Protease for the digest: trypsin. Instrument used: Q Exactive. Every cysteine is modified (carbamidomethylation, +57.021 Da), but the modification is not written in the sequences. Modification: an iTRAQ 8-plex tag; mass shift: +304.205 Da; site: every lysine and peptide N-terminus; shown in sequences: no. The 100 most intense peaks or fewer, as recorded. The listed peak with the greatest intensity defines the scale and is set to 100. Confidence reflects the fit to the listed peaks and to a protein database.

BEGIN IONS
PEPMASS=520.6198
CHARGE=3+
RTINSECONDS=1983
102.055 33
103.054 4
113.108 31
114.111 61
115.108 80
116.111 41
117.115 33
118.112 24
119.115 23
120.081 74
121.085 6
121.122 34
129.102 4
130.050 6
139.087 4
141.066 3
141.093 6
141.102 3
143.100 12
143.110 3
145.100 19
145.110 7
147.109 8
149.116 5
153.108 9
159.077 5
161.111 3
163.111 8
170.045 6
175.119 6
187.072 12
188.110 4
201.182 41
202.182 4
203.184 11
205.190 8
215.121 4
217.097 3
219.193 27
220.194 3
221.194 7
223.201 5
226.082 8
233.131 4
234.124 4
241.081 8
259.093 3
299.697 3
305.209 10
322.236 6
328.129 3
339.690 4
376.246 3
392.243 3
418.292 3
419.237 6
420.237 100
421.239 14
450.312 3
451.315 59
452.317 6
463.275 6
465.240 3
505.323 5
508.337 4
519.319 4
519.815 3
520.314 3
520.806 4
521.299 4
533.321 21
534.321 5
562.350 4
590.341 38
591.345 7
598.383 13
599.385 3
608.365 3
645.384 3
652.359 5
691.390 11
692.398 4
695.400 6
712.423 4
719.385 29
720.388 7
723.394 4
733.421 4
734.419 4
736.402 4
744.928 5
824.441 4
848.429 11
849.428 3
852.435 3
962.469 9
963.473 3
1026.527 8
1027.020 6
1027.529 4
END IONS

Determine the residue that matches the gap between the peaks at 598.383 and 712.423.
They sit 114.040 apart, and that matches asparagine (N) (residue mass 114.043).

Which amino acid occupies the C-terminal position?
Lysine, K.

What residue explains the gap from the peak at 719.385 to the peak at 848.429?
Between the peaks lies a gap of 129.044, matching glutamate (E), for which the residue mass is 129.043.

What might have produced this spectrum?
DLGEENFK, 0.99

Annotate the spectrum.
* 102.06 = imm. E
* 113.11 = reporter ion
* 114.11 = reporter ion
* 115.11 = reporter ion
* 116.11 = reporter ion
* 117.12 = reporter ion
* 118.11 = reporter ion
* 119.12 = reporter ion
* 121.12 = reporter ion
* 159.08 = int(GE-CO)
* 187.07 = int(GE)
* 241.08 = int(EE-H2O)
* 259.09 = int(EE)
* 299.70 = y(2)^2
* 305.21 = cleaved tag
* 392.24 = a(1)
* 420.24 = b(1)
* 421.24 = b(1) 13C
* 451.32 = y(1)
* 452.32 = y(1) 13C
* 505.32 = a(2)
* 533.32 = b(2)
* 534.32 = b(2) 13C
* 562.35 = a(3)
* 590.34 = b(3)
* 591.35 = b(3) 13C
* 598.38 = y(2)
* 599.39 = y(2) 13C
* 691.39 = a(4)
* 692.40 = a(4) 13C
* 695.40 = y(3)-NH3
* 712.42 = y(3)
* 719.39 = b(4)
* 720.39 = b(4) 13C
* 824.44 = y(4)-NH3
* 848.43 = b(5)
* 849.43 = b(5) 13C
* 962.47 = b(6)
* 963.47 = b(6) 13C

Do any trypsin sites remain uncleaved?
There are none.